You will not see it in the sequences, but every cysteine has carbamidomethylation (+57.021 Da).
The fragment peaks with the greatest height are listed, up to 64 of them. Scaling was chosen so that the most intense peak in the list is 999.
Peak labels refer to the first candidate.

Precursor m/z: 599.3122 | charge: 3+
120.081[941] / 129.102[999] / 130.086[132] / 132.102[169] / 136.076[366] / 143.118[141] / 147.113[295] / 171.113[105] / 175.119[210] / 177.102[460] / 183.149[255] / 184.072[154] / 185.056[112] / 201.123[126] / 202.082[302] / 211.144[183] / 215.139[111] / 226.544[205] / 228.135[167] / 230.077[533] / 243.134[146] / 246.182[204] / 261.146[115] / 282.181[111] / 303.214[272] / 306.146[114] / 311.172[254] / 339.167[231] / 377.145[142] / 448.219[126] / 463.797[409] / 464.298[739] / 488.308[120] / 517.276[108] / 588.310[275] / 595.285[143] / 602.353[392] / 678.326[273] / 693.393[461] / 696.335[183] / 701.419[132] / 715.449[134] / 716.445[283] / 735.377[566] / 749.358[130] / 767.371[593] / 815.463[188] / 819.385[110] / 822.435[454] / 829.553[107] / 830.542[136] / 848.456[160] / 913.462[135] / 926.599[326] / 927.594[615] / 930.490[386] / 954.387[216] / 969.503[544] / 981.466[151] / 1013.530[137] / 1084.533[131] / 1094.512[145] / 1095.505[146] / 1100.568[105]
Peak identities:
120.081: imm F
129.102: y1-H2O
130.086: y1-NH3
147.113: y1
246.182: y2
448.219: b4
488.308: y4
595.285: b5
602.353: y5
678.326: b6-H2O
696.335: b6
701.419: y6
749.358: b7-H2O
767.371: b7
815.463: y7
913.462: y8-NH3
930.490: y8
981.466: b9
1095.505: b10
Candidates:
* KFGDFTAVDNVNLEVK (0.99)
Mods: none
Theoretical neutral mass: 1794.9152 Da
Error: -0.2 ppm
Protein match: ABC-type multidrug transport system, ATPase component (Ferpe_0801, H9UBM4)
Observed mass: 1794.915 Da

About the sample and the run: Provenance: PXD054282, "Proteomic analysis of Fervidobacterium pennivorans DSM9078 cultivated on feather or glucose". The sample comes from Fervidobacterium pennivorans DSM 9078. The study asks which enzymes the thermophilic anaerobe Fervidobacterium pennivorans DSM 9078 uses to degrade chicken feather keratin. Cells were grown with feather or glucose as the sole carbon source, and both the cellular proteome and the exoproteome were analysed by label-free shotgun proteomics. Proteins were cut into peptides with trypsin. Acquisition instrument: Orbitrap Exploris 480.